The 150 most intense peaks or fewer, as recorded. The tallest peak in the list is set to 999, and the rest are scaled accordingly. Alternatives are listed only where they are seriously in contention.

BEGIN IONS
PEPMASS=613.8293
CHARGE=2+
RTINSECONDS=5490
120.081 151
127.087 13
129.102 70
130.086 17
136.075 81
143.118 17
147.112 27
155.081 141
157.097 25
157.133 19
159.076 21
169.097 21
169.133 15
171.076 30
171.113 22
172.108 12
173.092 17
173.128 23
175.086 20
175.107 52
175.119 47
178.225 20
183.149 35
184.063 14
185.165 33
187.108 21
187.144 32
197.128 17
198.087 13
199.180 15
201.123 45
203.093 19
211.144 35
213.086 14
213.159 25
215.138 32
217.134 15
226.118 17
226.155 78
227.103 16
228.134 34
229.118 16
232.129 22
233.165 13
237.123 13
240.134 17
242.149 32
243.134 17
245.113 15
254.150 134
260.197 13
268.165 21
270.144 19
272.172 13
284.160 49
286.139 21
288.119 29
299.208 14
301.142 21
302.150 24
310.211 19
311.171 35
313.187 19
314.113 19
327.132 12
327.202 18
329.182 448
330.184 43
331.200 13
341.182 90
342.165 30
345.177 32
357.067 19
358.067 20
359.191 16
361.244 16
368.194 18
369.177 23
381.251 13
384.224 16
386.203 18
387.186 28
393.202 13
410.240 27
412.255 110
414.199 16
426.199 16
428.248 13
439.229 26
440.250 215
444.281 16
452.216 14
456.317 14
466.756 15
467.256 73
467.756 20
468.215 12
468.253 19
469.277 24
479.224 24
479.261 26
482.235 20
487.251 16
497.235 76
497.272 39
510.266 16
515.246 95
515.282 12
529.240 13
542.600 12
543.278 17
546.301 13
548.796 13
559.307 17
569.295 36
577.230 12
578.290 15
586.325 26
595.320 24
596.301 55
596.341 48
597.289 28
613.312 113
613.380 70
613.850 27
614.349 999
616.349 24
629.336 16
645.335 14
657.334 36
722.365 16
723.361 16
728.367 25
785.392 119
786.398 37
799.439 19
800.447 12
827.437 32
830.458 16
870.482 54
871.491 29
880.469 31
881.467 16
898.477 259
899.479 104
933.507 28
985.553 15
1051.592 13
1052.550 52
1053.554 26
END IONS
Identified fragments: [(175.107, "y2"), (232.129, "y3"), (329.182, "y4"), (169.097, "b2"), (226.118, "b3"), (439.229, "b6"), (510.266, "b7"), (657.334, "b8"), (728.367, "b9"), (785.392, "b10"), (898.477, "b11"), (1052.550, "b13"), (157.097, "y2-H2O"), (311.171, "y4-H2O"), (880.469, "b11-H2O"), (629.336, "a8"), (870.482, "a11"), (242.149, "internal AGI"), (254.150, "internal PGV"), (268.165, "internal GIP"), (368.194, "internal PGVGG"), (120.081, "imm F"), (330.184, "y4 isotope"), (786.398, "b10 isotope"), (871.491, "a11 isotope"), (881.467, "b11-H2O isotope"), (899.479, "b11 isotope"), (1053.554, "b13 isotope")]
Peptide call: APGVGGAFAGIPGVG (prob. 99%)
Chemical formula: C56H87N15O16; Calculated mass: 1225.6455 Da; Precursor error: -1.2 ppm; Intensity explained: 29%; Backbone bonds with an ion: 10 of 14; Species: Homo sapiens; Precursor neutral mass: 1225.644 Da; Termini: one end was not made by the enzyme

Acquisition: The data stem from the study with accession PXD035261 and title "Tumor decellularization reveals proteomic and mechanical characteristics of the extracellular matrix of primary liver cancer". Species of origin: Homo sapiens. Cleaved with trypsin. The instrument was Orbitrap Fusion Lumos, and the fragmentation method was HCD.